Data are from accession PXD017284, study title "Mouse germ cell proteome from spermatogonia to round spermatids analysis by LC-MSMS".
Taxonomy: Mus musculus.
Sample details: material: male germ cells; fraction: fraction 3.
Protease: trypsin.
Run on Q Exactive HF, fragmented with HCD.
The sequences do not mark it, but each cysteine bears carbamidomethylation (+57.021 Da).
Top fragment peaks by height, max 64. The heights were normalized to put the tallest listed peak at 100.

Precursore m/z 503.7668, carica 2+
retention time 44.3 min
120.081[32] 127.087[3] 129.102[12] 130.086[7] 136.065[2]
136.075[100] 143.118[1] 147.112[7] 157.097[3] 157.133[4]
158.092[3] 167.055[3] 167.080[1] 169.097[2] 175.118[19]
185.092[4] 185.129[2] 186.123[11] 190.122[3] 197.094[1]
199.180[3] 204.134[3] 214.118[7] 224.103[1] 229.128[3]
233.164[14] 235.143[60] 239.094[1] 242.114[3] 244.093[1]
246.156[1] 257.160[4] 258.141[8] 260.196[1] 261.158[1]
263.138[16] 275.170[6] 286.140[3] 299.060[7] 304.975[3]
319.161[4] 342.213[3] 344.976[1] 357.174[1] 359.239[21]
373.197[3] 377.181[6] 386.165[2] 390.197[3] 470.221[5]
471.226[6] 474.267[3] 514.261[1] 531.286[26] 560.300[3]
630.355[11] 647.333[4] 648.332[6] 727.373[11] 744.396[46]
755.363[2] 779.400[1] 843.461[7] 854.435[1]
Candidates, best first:
#1 YVNVGDLAR: 99%
PTMs: none | Molecular formula: C44H71N13O14 | Monoisotopic mass: 1005.5243 Da | Matched intensity: 70% | Protein: Adenylate kinase isoenzyme 6 (Ak6, Q8VCP8) | Protein's organism: Mus musculus | Observed mass: 1005.519 Da | Residues whose order the peaks leave open: none
Fragment ions: 136.075 (immonium Y) | 235.143 (a2) | 744.396 (y7) | 531.286 (y5) | 359.239 (y3) | 175.118 (y1) | 263.138 (b2) | 129.102 (VG-CO internal) | 186.123 (VN-CO internal) | 727.373 (y7-NH3) | 630.355 (y6) | 843.461 (y8) | 214.118 (VN internal) | 377.181 (b3) | 157.133 (LA-CO internal) | 157.097 (VG internal) | 229.128 (y2-NH3) | 286.140 (GDL internal) | 342.213 (y3-NH3) | 474.267 (y4) | 158.092 (y1-NH3) | 185.129 (LA internal) | 386.165 (NVGD internal) | 246.156 (y2) | 514.261 (y5-NH3) | 357.174 (GDLA internal)